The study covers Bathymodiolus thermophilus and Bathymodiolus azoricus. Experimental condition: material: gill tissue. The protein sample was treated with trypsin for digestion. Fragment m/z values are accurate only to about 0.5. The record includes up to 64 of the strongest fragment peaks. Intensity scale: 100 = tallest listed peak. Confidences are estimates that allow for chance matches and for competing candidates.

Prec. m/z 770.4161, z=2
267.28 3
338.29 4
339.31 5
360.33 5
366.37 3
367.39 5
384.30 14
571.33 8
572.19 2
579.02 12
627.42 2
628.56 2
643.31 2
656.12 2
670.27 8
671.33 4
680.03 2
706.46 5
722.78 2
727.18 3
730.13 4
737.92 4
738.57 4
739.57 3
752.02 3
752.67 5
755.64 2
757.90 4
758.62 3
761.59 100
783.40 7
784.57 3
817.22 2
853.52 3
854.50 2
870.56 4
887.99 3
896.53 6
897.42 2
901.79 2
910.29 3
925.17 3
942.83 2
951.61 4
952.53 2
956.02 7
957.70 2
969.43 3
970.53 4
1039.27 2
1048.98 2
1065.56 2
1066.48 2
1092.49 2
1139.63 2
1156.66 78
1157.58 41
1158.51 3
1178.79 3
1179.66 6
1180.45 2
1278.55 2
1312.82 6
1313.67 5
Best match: QVGVPYILVYM(ox)NK - 99%
Molecular formula: C72H114N16O19S; Calculated monoisotopic mass: 1538.8167 Da; Precursor error: +0.6 ppm; Backbone bonds with an ion: 7 of 12; Neutral mass: 1538.818 Da; Stretches of unproven order: G3-V4, P5-Y6, Y10-K13
Interpreted peaks: y4 = 571.33; y5 = 670.27; y6 = 783.40; y7 = 896.53; y9 = 1156.66; y9^2 = 579.02; y11 = 1312.82; y12^2 = 706.46; b4 = 384.30; b8 = 870.56; y9-NH3 = 1139.63; b3-H2O = 267.28; b4-H2O = 366.37; b4-NH3 = 367.39; b6-NH3 = 627.42; b8-NH3 = 853.52; b9-H2O = 951.61; precursor-H2O^2 = 761.59; y4 13C = 572.19; y5 13C = 671.33; y6 13C = 784.57; b8-NH3 13C = 854.50; y7 13C = 897.42; y9 13C = 1157.58; y11 13C = 1313.67